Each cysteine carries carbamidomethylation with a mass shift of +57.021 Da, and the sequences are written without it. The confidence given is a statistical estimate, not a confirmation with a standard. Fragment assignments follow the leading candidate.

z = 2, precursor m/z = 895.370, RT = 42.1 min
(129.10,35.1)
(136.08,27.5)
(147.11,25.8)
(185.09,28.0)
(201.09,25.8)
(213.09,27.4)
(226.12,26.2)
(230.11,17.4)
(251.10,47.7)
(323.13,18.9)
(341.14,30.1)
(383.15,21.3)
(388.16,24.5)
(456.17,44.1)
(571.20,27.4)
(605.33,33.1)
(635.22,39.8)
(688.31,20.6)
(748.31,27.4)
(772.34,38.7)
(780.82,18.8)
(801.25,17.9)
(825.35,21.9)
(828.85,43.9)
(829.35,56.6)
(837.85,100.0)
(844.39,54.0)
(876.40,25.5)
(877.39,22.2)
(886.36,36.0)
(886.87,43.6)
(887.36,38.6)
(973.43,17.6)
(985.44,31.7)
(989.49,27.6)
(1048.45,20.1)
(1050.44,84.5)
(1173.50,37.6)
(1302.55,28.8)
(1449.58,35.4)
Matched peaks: 251.10 y2 +TM, 388.16 y3 +H, 635.22 y5 +CS, 748.31 y6 +L, 876.40 y7 +K, 989.49 y8 +L, 1449.58 y12, 837.85 y14^2 +PQ, 213.09 b2 +DP, 341.14 b3 +Q, 456.17 b4 +D, 571.20 b5 +D, 801.25 b7 +DD, 780.82 y13-NH3^2, 828.85 y14-H2O^2, 829.35 y14-NH3^2, 323.13 b3-H2O, 185.09 a2, 886.36 p-H2O^2, 886.87 p-NH3^2, 226.12 PQ internal
Interpretation: DPQDDDDLKLCSHTM, confident, 99%
Modified residues: only the fixed ones
Formula: C71H112N20O30S2
Share of listed intensity explained: 55%
Bonds covered: 11 of 14
Protein's organism: Homo sapiens
Precursor neutral mass: 1788.725 Da
Order not fixed by the main ion series: C11-S12, T14-M15

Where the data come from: Derived from Homo sapiens. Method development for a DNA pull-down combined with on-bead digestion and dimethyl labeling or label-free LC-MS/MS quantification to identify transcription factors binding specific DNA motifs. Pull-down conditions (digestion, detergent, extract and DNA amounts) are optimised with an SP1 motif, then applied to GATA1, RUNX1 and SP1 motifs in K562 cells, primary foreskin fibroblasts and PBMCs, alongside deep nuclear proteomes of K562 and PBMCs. Experimental condition: strain: K562; treatment: none (nuclear proteome); extract: nuclear extract, FASP digest; method: label-free, SAX fractionation; fraction: SAX pH 3. Fragmentation | HCD.